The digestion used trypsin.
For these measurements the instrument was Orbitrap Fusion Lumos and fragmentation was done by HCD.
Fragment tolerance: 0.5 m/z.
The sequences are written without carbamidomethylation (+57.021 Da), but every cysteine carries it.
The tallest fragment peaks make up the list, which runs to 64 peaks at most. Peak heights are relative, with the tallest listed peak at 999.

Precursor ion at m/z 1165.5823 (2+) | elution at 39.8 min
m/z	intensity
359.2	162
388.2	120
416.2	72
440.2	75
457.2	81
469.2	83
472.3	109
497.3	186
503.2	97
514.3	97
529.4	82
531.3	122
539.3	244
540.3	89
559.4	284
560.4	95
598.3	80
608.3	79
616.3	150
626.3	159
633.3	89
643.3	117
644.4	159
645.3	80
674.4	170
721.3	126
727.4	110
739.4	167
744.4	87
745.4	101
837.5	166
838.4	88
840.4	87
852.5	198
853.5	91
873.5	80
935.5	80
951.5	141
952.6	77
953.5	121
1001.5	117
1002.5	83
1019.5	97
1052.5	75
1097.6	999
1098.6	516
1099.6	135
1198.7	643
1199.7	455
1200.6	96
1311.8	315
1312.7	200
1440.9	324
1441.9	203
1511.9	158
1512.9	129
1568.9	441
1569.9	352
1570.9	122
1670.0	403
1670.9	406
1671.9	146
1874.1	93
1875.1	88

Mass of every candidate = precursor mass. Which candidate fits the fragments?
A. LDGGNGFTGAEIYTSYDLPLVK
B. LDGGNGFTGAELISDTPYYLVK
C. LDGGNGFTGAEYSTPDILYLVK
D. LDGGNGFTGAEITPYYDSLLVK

LDGGNGFTGAEITPYYDSLLVK, listed as D. Matches among the b and y ions: 13 for A, 12 for B, 11 for C and 17 for D.

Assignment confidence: 99%
What each peak is: 1097.6 -> y9 | 1198.7 -> y10 | 1098.6 -> y9 isotope | 1199.7 -> y10 isotope | 1568.9 -> y14 | 1670.9 -> y15 isotope | 1670.0 -> y15 | 1569.9 -> y14 isotope | 1440.9 -> y12 | 1311.8 -> y11 | 559.4 -> y5 | 1441.9 -> y12 isotope | 497.3 -> b6-NH3 | 674.4 -> y6 | 837.5 -> y7 | 359.2 -> y3 | 644.4 -> b7-NH3 | 1511.9 -> y13 | 1512.9 -> y13 isotope | 643.3 -> b7-H2O | 1001.5 -> b11-H2O | 472.3 -> y4 | 745.4 -> b8-NH3 | 1019.5 -> b11 | 514.3 -> b6 | 560.4 -> y5 isotope | 1874.1 -> y17 | 633.3 -> a7 | 1875.1 -> y17 isotope | 838.4 -> y7 isotope | 744.4 -> b8-H2O | 457.2 -> b5 | 873.5 -> b10-NH3 | 645.3 -> b7-NH3 isotope | 440.2 -> b5-NH3